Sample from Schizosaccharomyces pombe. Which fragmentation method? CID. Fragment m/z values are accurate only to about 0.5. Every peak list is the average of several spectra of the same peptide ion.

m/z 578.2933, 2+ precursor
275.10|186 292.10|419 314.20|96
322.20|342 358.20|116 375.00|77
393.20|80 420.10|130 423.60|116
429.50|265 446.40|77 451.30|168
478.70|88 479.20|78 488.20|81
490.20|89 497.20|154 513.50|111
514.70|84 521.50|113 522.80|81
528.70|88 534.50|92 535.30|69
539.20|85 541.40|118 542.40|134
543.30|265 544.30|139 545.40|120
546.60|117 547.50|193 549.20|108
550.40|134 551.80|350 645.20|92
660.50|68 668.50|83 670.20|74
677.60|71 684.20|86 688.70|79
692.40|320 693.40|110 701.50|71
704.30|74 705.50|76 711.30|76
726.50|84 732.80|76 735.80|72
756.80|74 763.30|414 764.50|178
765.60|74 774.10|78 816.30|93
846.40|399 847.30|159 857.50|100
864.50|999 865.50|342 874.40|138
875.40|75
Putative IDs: {"YQTALQEFR": 0.99}
Modified residues: none
Theoretical neutral mass: 1154.5720 Da
Protein match: tRNA (adenine(58)-N(1))-methyltransferase catalytic subunit trm61 (cpd1, O14307)
Organism: Schizosaccharomyces pombe
Order not fixed by the main ion series: Y1-Q2, L5-Q6, F8-R9
Labelled peaks:
mz,ion
864.50,y7
292.10,b2
763.30,y6
322.20,y2
865.50,y7 M+1
692.40,y5
275.10,b2-NH3
451.30,y3
693.40,y5 M+1
393.20,b3
705.50,b6